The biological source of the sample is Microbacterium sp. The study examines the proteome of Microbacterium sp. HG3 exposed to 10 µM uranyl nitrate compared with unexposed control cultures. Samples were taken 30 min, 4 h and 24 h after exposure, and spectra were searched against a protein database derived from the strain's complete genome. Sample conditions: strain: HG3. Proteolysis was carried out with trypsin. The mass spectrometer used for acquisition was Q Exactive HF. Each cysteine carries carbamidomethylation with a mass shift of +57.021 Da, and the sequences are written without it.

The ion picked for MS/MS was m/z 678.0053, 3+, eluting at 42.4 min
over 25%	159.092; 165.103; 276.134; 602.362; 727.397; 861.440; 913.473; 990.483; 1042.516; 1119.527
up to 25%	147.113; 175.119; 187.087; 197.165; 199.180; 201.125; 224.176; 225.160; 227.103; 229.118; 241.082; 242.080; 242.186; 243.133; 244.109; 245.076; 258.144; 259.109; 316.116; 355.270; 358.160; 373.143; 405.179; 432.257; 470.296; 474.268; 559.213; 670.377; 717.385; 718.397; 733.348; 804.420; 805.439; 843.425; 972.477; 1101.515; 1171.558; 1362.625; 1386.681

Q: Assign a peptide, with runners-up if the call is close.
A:
1. KLLDEAGWEEGSDGIREK (0.99)

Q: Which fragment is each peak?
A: y1 147.113; y3 432.257; y5 602.362; y6 717.385; y7 804.420; y8 861.440; y9 990.483; y10 1119.527; y12 1362.625; b2 242.186; b3 355.270; b4 470.296; b6 670.377; b7 727.397; b8 913.473; b9 1042.516; b10 1171.558; y2-18 258.144; y8-18 843.425; y9-18 972.477; y10-18 1101.515; b2-18 224.176; b2-17 225.160; internal-LD 229.118; internal-GW 244.109; internal-DE 245.076; internal-DEA 316.116; internal-LDE 358.160; immonium W 159.092